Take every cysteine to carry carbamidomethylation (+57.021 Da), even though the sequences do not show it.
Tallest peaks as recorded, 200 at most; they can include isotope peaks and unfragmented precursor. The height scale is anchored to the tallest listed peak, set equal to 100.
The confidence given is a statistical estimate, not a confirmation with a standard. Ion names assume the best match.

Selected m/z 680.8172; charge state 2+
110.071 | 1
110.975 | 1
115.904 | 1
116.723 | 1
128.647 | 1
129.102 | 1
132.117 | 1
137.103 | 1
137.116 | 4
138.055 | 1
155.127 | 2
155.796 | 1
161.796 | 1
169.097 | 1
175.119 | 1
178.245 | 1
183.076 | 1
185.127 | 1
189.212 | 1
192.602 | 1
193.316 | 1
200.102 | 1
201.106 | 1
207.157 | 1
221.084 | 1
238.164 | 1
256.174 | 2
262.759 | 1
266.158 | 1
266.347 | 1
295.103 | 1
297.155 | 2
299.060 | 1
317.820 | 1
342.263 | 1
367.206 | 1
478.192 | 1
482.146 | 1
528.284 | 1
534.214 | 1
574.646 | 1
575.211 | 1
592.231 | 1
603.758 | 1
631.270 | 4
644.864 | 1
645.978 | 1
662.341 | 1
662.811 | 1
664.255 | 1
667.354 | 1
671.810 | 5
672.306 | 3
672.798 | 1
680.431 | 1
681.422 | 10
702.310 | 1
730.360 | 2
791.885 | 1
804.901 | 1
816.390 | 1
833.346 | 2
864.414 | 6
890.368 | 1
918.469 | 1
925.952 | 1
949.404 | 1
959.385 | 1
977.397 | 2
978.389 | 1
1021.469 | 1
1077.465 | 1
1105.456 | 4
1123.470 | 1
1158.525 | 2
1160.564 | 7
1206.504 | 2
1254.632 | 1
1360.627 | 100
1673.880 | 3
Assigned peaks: y(1)+ +K[Label:13C(6)15N(2)] at 155.127, y(2)+ +T at 256.174, y(5)+ +GSQ at 528.284, y(7)+ +AM at 730.360, y(10)+ +DYD at 1123.470, b(5)+ at 631.270, b(6)+ +A at 702.310, b(7)+ +M at 833.346, b(8)+ +G at 890.368, b(9)+ +S at 977.397, b(10)+ +Q at 1105.456, b(11)+ +T at 1206.504, b(11)++ at 603.758, y(1)-H2O+ at 137.116, y(2)-H2O+ at 238.164, y(3)-NH3+ at 367.206, b(9)-H2O+ at 959.385, a(9)+ at 949.404, a(10)+ at 1077.465, precursor-H2O++ at 671.810, precursor+ at 1360.627, precursor-H2O++ 13C at 672.306
Assignment: AR[Label:13C(6)15N(4)]DYDAMGSQTK[Label:13C(6)15N(2)]
ID confidence: fairly confident
Chemical formula: C42[13C]12H87N11[15N]6O21S; Theoretical neutral mass: 1359.6208 Da; Precursor mass error: -0.7 ppm; Share of listed intensity explained: 71%; Protein: RuvB-like 2 (RUVBL2, Q9Y230); Position in protein: 212-223; Species: Homo sapiens; Neutral mass: 1359.620 Da

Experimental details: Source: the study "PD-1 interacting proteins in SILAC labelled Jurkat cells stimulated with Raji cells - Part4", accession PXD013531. The sample material stems from Homo sapiens. Recorded for this sample: strain: Jurkat T cells with heavy-labelled Raji B cells; material: PD-1-OST affinity-purified complexes from cell lysate; extract: Strep-Tactin affinity purification. Proteolytic enzyme: trypsin. The instrument was Orbitrap Fusion Lumos. Charge deconvolution was applied to those fragments whose charge was readable.